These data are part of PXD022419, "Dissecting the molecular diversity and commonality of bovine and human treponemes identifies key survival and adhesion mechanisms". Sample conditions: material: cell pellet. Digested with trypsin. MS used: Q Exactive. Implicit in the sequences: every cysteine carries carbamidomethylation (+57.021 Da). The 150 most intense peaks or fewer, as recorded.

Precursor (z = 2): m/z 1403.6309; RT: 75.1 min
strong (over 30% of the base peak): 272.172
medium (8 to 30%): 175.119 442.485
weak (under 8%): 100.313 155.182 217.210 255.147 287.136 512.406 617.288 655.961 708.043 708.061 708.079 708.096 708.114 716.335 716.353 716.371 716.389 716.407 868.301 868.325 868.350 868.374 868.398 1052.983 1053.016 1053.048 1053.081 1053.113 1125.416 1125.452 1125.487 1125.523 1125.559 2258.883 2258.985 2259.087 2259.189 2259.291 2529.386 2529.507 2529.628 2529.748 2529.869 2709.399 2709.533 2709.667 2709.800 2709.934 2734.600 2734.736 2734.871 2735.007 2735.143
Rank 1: ASTAASGAVQAIMFMEDGSIYGTCDPR (0.60)
Precursor neutral mass: 2805.247 Da
Identified fragments:
ion	m/z
y1	175.119
y2-NH3	255.147
y2	272.172
internal-AASG	287.136
b8	617.288
b9	716.371
y7	868.374
y10	1125.487